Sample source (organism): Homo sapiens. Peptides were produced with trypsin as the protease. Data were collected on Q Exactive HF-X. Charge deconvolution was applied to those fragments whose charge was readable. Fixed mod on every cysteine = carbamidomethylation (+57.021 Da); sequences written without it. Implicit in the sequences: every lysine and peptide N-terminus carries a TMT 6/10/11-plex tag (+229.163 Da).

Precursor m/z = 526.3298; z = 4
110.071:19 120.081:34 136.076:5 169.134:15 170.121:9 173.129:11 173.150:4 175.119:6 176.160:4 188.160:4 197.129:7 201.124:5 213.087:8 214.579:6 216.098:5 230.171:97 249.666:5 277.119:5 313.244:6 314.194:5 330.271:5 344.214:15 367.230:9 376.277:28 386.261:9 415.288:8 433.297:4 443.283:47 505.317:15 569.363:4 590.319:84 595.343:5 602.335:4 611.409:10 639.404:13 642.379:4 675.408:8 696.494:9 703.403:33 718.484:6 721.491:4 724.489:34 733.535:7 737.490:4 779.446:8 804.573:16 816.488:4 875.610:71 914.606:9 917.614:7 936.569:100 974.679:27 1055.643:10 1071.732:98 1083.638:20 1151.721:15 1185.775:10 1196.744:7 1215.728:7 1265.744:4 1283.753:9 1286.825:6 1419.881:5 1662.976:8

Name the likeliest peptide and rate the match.
- NVM(+15.99)ILTNPVAAKK (confidence 0.99)

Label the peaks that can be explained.
| m/z | ion |
|---|---|
| 1071.73 | y(6) |
| 230.17 | cleaved tag |
| 590.32 | b(3) |
| 875.61 | y(4) |
| 443.28 | b(2) |
| 703.40 | b(4) |
| 376.28 | y(1) |
| 974.68 | y(5) |
| 804.57 | y(3) |
| 169.13 | internal PV-28 |
| 344.21 | b(1) |
| 639.40 | b(4)-64 |
| 1185.78 | y(7) |
| 675.41 | a(4) |
| 415.29 | a(2) |
| 197.13 | internal PV |
| 733.54 | y(2) |
| 1286.83 | y(8) |
| 216.10 | internal TN |
| 816.49 | b(5) |

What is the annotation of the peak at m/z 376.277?
The ion y(1) accounts for m/z 376.277: the last residue (K), charge 1+.

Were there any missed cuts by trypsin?
The count is 1, after K12.

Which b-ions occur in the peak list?
b1, b2, b3, b4 and b5.

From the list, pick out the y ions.
y1, y2, y3, y4, y5, y6, y7 and y8.